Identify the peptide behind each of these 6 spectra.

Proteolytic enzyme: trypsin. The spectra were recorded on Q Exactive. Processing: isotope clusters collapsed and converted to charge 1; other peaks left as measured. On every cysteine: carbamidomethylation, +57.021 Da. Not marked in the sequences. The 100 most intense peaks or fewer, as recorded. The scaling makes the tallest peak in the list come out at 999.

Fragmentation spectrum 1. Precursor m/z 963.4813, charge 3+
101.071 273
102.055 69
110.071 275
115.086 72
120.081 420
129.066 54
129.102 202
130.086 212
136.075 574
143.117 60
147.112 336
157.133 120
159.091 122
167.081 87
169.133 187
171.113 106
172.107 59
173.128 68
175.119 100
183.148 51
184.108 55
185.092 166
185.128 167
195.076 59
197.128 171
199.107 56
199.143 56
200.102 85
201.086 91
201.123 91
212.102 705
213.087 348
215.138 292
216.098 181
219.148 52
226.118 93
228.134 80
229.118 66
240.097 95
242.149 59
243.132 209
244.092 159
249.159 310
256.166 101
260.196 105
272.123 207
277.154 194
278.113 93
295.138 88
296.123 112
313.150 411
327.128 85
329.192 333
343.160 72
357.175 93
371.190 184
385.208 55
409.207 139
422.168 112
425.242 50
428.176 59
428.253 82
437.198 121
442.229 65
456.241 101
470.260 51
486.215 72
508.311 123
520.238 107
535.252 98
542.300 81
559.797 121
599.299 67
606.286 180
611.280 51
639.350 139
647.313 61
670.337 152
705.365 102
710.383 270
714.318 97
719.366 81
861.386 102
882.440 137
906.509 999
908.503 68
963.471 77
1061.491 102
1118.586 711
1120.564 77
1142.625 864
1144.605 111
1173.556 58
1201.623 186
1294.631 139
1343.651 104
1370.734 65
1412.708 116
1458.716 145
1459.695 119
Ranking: {"LEQAGVFHQYGIDPNTPDPVAMTFIK": 0.99}
Annotated peaks:
101.071,imm. Q
102.055,imm. E
110.071,imm. H
120.081,imm. F
129.102,y1-H2O
130.086,y1-NH3
136.075,imm. Y
147.112,y1
215.138,a2
228.134,internal-AGV
243.132,b2
260.196,y2
295.138,internal-PNT-H2O
313.150,internal-PNT
327.128,internal-DPN
371.190,b3
409.207,internal-PDPV
428.176,internal-DPNT
442.229,b4
508.311,y4
559.797,y10²⁺
611.280,internal-PDPVAM
639.350,y5
710.383,y6
882.440,b8
906.509,y8
963.471,precursor³⁺
1118.586,y10
1173.556,b10
1201.623,y11-H2O
1343.651,b12
1412.708,y13-H2O
1458.716,b13

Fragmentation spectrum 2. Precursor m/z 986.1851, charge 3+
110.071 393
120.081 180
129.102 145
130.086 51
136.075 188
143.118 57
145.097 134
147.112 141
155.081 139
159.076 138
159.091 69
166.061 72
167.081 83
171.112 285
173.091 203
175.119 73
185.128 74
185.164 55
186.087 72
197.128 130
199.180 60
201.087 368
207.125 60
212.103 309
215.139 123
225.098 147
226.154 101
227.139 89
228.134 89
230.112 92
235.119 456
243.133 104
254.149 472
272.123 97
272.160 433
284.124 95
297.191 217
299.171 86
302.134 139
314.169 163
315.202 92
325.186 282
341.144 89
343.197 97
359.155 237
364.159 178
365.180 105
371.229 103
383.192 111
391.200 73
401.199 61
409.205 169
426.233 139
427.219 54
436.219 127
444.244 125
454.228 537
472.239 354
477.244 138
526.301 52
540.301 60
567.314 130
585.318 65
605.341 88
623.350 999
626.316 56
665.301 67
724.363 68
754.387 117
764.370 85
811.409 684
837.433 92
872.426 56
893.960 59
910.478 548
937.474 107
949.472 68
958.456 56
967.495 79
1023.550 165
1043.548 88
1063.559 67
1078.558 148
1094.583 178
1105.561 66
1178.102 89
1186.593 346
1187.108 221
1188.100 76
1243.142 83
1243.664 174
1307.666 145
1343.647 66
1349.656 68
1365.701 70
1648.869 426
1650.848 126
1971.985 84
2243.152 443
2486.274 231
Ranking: {"LGTAEIESALVSHPSVAEAAIVGMPHELK": 0.99}
Annotated peaks:
110.071,imm. H
129.102,y1-H2O
130.086,y1-NH3
143.118,a2
145.097,internal-TA-CO
147.112,y1
155.081,internal-TA-H2O
159.076,internal-GT
171.112,b2
173.091,internal-TA
185.128,internal-AL
201.087,internal-AE
207.125,internal-HP-CO
212.103,internal-GTA-H2O
215.139,internal-EI-CO
225.098,internal-SH
230.112,internal-GTA
235.119,internal-HP
243.133,internal-EI
254.149,b3-H2O
272.123,internal-AEA
272.160,b3
284.124,internal-TAE-H2O
302.134,internal-TAE
314.169,internal-AEI
315.202,a4
325.186,b4-H2O
343.197,b4
359.155,internal-GTAE
364.159,internal-PHE
371.229,y3-H2O
401.199,internal-IESA
444.244,a5
454.228,b5-H2O
472.239,b5
477.244,internal-PHEL
526.301,y4
567.314,b6-H2O
585.318,b6
605.341,y5-H2O
623.350,y5
754.387,y6
811.409,y7
872.426,b9
910.478,y8
967.495,b20²⁺
1023.550,y9
1094.583,y10
1178.102,y23-NH3²⁺
1243.142,y24²⁺
1307.666,y25²⁺
1365.701,y13
1648.869,y16
2243.152,y22

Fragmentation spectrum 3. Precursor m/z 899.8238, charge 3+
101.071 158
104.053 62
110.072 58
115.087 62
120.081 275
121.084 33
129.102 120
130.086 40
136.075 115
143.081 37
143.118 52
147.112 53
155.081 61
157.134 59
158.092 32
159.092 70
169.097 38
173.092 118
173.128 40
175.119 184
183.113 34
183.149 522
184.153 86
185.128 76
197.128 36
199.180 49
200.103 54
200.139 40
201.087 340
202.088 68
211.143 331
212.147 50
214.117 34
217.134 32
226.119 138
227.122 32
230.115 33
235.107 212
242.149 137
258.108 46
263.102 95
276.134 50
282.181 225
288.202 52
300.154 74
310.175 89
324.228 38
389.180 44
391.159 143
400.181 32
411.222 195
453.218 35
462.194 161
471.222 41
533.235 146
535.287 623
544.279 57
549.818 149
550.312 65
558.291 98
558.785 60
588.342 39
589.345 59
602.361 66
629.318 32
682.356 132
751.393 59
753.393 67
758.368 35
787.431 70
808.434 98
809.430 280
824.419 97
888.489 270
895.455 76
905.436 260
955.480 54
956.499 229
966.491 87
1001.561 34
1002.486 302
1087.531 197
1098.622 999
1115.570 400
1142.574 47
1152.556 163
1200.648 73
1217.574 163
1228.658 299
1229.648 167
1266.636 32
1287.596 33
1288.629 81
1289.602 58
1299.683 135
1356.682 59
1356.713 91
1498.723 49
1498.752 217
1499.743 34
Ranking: {"KGVTQDQFPIIAGIMPITNASNLIR": 0.90}
Annotated peaks:
101.071,imm. Q
104.053,imm. M
120.081,imm. F
121.084,imm. F iso1
158.092,y1-NH3
169.097,b2-NH3
175.119,y1
288.202,y2
549.818,y10²⁺
602.361,y5
629.318,b6
787.431,y7
888.489,y8
1001.561,y9
1098.622,y10

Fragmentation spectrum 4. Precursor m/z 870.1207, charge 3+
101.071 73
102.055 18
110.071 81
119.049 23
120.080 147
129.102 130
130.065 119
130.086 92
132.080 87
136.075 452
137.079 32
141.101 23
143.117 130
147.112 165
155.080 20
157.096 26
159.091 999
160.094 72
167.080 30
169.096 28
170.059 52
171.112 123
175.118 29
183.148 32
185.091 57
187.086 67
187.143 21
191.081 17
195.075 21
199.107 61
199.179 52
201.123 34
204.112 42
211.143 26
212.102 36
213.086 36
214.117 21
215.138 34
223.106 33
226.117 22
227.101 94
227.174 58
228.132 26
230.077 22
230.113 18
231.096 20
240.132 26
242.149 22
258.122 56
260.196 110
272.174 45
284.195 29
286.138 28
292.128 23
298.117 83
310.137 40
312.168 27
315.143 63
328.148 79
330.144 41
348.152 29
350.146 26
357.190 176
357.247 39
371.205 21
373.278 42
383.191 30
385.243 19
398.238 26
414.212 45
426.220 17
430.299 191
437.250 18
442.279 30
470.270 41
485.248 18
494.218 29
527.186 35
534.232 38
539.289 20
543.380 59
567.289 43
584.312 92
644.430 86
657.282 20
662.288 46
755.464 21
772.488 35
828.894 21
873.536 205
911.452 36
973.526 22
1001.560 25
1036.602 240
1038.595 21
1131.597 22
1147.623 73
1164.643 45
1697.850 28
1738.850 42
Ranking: {"VAWLNPETPSYWQYTQTIGLIK": 0.99}
Annotated peaks:
101.071,imm. Q
102.055,imm. E
129.102,y1-H2O
130.086,y1-NH3
136.075,imm. Y
137.079,imm. Y iso1
143.117,a2
147.112,y1
157.096,internal-PS-CO
159.091,imm. W
160.094,imm. W iso1
167.080,internal-PS-H2O
171.112,b2
185.091,internal-PS
187.143,y3²⁺
199.107,internal-TP
199.179,internal-LI-CO
212.102,internal-NP
213.086,internal-ET-H2O
215.138,internal-TI
227.101,internal-PE
227.174,internal-LI
228.132,internal-LN
230.113,internal-TQ
231.096,internal-ET
258.122,internal-AW
260.196,y2
284.195,internal-IGL
286.138,internal-TPS
292.128,internal-QY
310.137,internal-PET-H2O
315.143,internal-WQ
328.148,internal-PET
330.144,internal-PSY-H2O
348.152,internal-PSY
350.146,internal-YW
357.190,b3
371.205,internal-AWL
373.278,y3
385.243,internal-TIGL
414.212,internal-WLN
430.299,y4
442.279,a4
470.270,b4
485.248,internal-AWLN
494.218,internal-YTQT
534.232,internal-PSYW
543.380,y5
567.289,b5-NH3
584.312,b5
644.430,y6
662.288,internal-PSYWQ
755.464,y7-NH3
772.488,y7
873.536,y8
911.452,b8
1036.602,y9
1147.623,y10-NH3
1164.643,y10

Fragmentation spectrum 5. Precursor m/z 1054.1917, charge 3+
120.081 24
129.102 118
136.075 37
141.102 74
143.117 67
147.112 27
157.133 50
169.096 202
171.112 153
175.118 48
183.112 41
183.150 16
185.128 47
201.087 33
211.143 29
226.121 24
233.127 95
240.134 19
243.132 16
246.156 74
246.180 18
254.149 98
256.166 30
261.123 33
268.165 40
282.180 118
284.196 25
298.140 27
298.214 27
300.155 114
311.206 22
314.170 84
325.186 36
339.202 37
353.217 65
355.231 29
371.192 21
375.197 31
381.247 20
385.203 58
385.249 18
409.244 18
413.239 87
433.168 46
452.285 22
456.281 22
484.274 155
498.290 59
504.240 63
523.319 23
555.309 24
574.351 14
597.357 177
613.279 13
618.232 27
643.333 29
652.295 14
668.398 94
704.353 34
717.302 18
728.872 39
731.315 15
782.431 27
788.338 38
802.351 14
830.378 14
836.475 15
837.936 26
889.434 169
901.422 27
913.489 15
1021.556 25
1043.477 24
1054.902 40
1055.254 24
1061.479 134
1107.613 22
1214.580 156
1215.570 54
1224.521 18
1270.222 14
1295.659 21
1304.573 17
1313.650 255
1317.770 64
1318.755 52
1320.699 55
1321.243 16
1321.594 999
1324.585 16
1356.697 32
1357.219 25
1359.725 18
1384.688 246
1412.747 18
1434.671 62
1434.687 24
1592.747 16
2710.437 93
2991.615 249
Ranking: {"VAELALANDTTDVAAISALPYGDGQTVEEAR": 0.99}
Annotated peaks:
136.075,imm. Y
143.117,a2
157.133,internal-LA-CO
171.112,b2
175.118,y1
183.150,internal-LP-CO
185.128,internal-LA
201.087,internal-AE
211.143,internal-LP
233.127,internal-PY-CO
243.132,internal-EL
246.156,y2
256.166,internal-ALA
261.123,internal-PY
282.180,internal-ALP
298.214,internal-LAL
300.155,b3
314.170,internal-AEL
355.231,internal-VAAI
375.197,y3
385.203,internal-AELA
413.239,b4
433.168,internal-PYGD
456.281,a5
484.274,b5
504.240,y4
597.357,b6
652.295,y12-H2O²⁺
668.398,b7
704.353,y6
782.431,b8
889.434,y8
1043.477,y10-H2O
1061.479,y10
1214.580,b12
1304.573,y12-NH3
1313.650,b13
1321.594,y12
1356.697,a14
1384.688,b14
1434.687,y13
1592.747,y15

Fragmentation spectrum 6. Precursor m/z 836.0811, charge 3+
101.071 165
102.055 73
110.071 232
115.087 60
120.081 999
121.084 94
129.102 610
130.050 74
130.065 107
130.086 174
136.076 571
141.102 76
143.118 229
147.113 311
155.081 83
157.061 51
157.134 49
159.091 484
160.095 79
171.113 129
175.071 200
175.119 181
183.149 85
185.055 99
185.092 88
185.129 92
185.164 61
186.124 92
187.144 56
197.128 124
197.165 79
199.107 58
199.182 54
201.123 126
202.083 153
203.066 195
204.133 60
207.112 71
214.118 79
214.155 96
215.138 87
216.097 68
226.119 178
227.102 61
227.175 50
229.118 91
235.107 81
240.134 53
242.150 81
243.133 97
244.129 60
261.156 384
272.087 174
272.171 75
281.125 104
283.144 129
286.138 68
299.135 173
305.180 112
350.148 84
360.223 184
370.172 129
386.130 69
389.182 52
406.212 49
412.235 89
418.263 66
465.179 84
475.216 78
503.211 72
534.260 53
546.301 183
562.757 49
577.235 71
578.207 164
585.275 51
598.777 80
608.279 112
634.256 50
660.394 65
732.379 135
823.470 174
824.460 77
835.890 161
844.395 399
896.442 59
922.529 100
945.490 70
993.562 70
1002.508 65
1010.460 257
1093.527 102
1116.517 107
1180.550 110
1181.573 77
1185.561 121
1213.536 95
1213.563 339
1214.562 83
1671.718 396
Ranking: {"FYEHGPLPSNAIGIDYWWVNK": 0.99}
Annotated peaks:
102.055,imm. E
110.071,imm. H
120.081,imm. F
121.084,imm. F iso1
129.102,y1-H2O
130.086,y1-NH3
136.076,imm. Y
147.113,y1
159.091,imm. W
160.095,imm. W iso1
242.150,internal-AIG
244.129,y2-NH3
261.156,y2
281.125,internal-PSN-H2O
283.144,a2
286.138,internal-GID
299.135,internal-PSN
360.223,y3
370.172,internal-PSNA
546.301,y4
562.757,b10-H2O²⁺
577.235,b4
598.777,b11-NH3²⁺
634.256,b5
732.379,y5
844.395,b7
1010.460,y7
1180.550,b20²⁺
1185.561,a11
1213.563,b11
1214.562,b11 iso1